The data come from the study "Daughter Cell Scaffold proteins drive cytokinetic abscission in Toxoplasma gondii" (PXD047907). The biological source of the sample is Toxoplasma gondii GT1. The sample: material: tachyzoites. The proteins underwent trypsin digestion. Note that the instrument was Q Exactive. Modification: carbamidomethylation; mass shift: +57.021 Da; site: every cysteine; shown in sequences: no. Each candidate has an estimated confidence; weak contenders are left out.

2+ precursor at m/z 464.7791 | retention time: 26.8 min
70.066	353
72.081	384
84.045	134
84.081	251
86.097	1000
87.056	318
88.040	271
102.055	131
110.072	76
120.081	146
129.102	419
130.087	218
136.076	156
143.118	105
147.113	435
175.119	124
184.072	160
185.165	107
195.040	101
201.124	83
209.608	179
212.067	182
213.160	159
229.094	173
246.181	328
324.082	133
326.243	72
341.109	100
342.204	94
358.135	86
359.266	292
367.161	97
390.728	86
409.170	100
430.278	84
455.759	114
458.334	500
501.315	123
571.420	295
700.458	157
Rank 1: NNEIVLVK
How sure: near certain
Modified residues: none
Formula: C41H73N11O13
Bond coverage: 6 of 7
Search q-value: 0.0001
Protein: Protein disulfide-isomerase (TGGT1_211680, A0A125YQI9)
Residues: 43-50
Measured neutral mass: 927.544 Da
Residues whose order the peaks leave open: none
Peak assignments:
70.066	353 ?
72.081	384 Imm-V
84.045	134 Imm-E-18
84.081	251 Imm-K-17
86.097	1000 Imm-L/I
87.056	318 a1
88.040	271 ?
102.055	131 Imm-E
110.072	76 ?
120.081	146 ?
129.102	419 y1-18
130.087	218 y1-17
136.076	156 ?
143.118	105 ?
147.113	435 y1
175.119	124 ?
184.072	160 ?
185.165	107 internal-IV-28
195.040	101 ?
201.124	83 ?
209.608	179 ?
212.067	182 b2-17
213.160	159 internal-IV
229.094	173 b2
246.181	328 y2
324.082	133 ?
326.243	72 internal-IVL
341.109	100 b3-17
342.204	94 internal-EIV
358.135	86 b3
359.266	292 y3
367.161	97 ?
390.728	86 ?
409.170	100 ?
430.278	84 ?
455.759	114 ?
458.334	500 y4
501.315	123 ?
571.420	295 y5
700.458	157 y6